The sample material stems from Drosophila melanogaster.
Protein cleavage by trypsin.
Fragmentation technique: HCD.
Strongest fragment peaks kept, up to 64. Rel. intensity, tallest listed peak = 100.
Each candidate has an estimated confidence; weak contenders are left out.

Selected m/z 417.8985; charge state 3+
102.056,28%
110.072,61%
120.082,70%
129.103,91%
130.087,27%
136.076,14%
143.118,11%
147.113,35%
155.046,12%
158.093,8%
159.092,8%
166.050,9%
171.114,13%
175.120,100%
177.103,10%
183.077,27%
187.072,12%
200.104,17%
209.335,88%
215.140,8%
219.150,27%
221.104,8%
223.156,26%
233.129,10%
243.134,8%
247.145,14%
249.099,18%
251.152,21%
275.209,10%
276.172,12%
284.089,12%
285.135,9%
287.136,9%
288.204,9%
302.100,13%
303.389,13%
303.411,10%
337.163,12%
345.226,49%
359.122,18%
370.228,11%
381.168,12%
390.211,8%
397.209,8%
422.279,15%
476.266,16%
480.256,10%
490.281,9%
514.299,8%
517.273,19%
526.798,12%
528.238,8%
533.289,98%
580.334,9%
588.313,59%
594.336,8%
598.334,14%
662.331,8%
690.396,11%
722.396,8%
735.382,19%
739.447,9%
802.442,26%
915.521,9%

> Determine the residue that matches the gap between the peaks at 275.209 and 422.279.
Subtraction gives 147.070, which matches the residue mass of phenylalanine (F) (147.068).

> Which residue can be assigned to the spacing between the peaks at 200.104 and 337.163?
The residue mass of histidine (H) is 137.059, which matches the gap of 137.059.

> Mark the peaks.
- y1+, 147.113
- y2+, 275.209
- y3+, 422.279
- y6+, 802.442
- y7+, 915.521
- y8++, 526.798
- b2+, 200.104
- b3+, 337.163
- y1-H2O+, 129.103
- y1-NH3+, 130.087
- b2-NH3+, 183.077
- internal-GWH, 381.168
- internal-GWHF, 528.238
- imm. H, 110.072
- imm. F, 120.082
- imm. W, 159.092

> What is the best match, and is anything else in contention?
AQHIGWHFKK
Estimated confidence: high, 99%

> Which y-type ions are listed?
y1, y2, y3, y6, y7 and y8.

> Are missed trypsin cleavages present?
Missed cleavage count: 1; located after K9.

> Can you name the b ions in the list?
b2 and b3.

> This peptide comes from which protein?
Large ribosomal subunit protein mL37 (CG6547-RA, B3DNM7), residues 9 to 18; it is shared, with other genes numbering 1.